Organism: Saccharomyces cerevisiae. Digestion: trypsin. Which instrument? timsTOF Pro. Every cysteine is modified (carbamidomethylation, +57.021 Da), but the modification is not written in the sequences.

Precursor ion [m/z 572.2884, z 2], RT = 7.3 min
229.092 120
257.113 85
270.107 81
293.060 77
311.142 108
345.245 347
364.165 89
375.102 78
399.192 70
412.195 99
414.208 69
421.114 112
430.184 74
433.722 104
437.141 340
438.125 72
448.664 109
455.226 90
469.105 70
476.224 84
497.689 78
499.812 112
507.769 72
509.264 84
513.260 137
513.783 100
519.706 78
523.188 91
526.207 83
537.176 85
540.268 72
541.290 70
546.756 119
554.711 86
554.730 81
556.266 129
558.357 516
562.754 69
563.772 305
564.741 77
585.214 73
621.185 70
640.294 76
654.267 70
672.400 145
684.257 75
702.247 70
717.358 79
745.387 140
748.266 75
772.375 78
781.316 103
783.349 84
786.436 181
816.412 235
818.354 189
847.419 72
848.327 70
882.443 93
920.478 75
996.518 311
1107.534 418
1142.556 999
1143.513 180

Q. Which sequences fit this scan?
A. {"ENNNNNVVVK": 0.99}

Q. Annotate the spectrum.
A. 345.245 y3+ | 507.769 y9++ | 558.357 y5+ | 563.772 precursor-NH3++ | 672.400 y6+ | 781.316 b7-H2O+ | 786.436 y7+